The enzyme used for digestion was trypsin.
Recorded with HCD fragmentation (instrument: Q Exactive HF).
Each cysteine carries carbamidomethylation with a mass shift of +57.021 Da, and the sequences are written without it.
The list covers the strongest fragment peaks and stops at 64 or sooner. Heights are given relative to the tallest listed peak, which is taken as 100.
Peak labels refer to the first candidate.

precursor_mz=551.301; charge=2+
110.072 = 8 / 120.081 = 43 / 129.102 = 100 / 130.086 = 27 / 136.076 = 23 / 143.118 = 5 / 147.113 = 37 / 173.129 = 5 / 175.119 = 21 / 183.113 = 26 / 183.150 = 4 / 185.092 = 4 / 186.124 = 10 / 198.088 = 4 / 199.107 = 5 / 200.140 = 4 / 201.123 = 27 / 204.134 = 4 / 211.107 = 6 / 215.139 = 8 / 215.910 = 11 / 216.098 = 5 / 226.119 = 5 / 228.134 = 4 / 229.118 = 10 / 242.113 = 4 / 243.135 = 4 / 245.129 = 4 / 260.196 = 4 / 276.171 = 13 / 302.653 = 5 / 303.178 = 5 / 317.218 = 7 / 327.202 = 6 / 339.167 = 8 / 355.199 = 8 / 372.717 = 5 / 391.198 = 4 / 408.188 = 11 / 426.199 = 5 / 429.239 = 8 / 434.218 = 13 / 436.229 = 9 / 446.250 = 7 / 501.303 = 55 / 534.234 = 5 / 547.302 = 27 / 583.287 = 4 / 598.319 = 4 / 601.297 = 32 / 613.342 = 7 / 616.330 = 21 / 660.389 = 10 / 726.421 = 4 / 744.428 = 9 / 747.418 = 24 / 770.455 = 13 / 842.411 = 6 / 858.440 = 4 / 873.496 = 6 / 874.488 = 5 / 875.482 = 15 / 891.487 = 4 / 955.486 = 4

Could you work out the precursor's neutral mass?
1100.587 Da [(m/z − 1.00728) × 2].

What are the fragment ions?
147.113,y1 +K
260.196,y2 +I
317.218,y3 +G
501.303,y5 +PS
616.330,y6 +D
744.428,y7 +K
372.717,y7^2+
891.487,y8 +F
446.250,y8^2+
211.107,b2 +(-17.03)-QV
601.297,b5 +FKD
842.411,b8 +PSG
955.486,b9 +I
129.102,y1-H2O
130.086,y1-NH3
598.319,y6-H2O
726.421,y7-H2O
583.287,b5-H2O
183.113,a2
242.113,internal PSG
355.199,internal PSGI
391.198,internal FKD
120.081,imm(F)

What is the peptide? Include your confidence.
(-17.03)-QVFKDPSGIK, probability 99%

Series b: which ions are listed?
b2, b5, b8 and b9.

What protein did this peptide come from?
3-oxoacyl-[acyl-carrier-protein] synthase (LOC100838454, I1H029), residues 371 to 380.